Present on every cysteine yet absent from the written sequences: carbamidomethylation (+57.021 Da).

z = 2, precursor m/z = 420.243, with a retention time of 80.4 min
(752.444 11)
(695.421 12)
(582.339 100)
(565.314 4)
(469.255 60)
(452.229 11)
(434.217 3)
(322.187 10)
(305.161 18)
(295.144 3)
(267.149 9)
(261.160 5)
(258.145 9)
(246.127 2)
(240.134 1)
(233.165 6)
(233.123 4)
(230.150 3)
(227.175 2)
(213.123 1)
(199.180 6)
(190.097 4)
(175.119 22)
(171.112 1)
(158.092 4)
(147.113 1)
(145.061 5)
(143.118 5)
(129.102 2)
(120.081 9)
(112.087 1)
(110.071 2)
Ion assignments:
| m/z | ion |
|---|---|
| 582.339 | y(4) |
| 469.255 | y(3) |
| 175.119 | y(1) |
| 305.161 | y(2)-NH3 |
| 695.421 | y(5) |
| 452.229 | y(3)-NH3 |
| 752.444 | y(6) |
| 322.187 | y(2) |
| 258.145 | b(3) |
| 120.081 | immonium F |
| 267.149 | internal FF-CO |
| 199.180 | internal II-CO |
| 233.165 | internal IF-CO |
| 261.160 | internal IF |
| 145.061 | b(2) |
| 143.118 | internal GI-CO |
| 158.092 | y(1)-NH3 |
| 565.314 | y(4)-NH3 |
| 295.144 | internal FF |
| 230.150 | a(3) |
| 227.175 | internal II |
| 171.112 | internal GI |
| 240.134 | b(3)-H2O |
| 112.087 | immonium R-NH3 |
Interpretation: SGIIFFR
Probability correct: 99%
Close rivals: none
Modified residues: none | Elemental formula: C41H62N10O9 | Calculated mass: 838.4701 Da | Intensity explained: 95% | Bonds covered: 6 of 6 | Observed mass: 838.471 Da | Order not shown by the fragments: none

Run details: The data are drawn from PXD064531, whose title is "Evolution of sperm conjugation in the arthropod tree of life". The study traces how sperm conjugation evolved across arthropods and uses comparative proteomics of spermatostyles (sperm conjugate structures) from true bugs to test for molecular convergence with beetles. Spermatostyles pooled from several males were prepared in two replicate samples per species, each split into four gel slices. Experimental condition: organism: Cuerna striata; material: spermatostyles (pooled from several males); extract: SDS-PAGE gel slice, in-gel tryptic digest; fraction: gel slice 2. The digest was prepared with trypsin. The instrument in this experiment was Orbitrap Fusion Lumos.